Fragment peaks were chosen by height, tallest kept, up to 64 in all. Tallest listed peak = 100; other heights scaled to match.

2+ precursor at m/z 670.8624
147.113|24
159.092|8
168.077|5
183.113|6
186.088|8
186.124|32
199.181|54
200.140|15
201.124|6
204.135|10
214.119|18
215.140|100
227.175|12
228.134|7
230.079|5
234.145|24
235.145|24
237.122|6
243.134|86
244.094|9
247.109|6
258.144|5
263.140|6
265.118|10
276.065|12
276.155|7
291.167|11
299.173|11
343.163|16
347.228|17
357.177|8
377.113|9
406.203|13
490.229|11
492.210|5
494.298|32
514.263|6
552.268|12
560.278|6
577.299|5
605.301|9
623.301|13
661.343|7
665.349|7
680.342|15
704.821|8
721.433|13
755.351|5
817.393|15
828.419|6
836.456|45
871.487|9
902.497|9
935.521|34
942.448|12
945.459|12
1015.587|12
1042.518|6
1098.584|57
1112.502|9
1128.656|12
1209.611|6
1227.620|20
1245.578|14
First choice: IEYVDNIFLSK [99%]
PTMs: none
Molecular formula: C63H97N13O19
Explained intensity: 53%
Bonds covered: 8 of 10
Observed mass: 1339.710 Da
Order not shown by the fragments: D5-I7
Fragment ions:
- y1+, 147.113
- y2+, 234.145
- y3+, 347.228
- y4+, 494.298
- y7+, 836.456
- y8+, 935.521
- y9+, 1098.584
- y10+, 1227.620
- b2+, 243.134
- y10-H2O+, 1209.611
- a2+, 215.140
- int LS-H2O, 183.113
- int NI-CO, 200.140
- int LS, 201.124
- int NI, 228.134
- int DN, 230.079
- int YV-CO, 235.145
- int YV, 263.140
- int DNI, 343.163
- int DNIF, 490.229
- int YVDN, 492.210
Further peaks fit a co-eluting peptide: IIC[+57.0215]DTYGGWGAHGGGAFSGK [z=3] - y2+ 204.135, b2+ 227.175, y3+ 291.167, y8+ 680.342, y9+ 817.393, y11+ 945.459, y14+ 1245.578

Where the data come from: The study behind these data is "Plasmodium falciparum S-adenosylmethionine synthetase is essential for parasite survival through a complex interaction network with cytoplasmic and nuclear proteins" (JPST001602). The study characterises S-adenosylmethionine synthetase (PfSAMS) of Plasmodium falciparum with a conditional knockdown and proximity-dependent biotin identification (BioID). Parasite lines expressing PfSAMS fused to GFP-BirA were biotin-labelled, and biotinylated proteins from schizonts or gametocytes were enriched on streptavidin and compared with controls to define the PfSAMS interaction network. Sample details: organism: Plasmodium falciparum; strain: NF54; extract: streptavidin pull-down of biotinylated proteins; method: nanoLC-MS/MS Orbitrap Exploris 480 DDA positive mode. Digestion of the proteins employed trypsin. Fragmentation: HCD.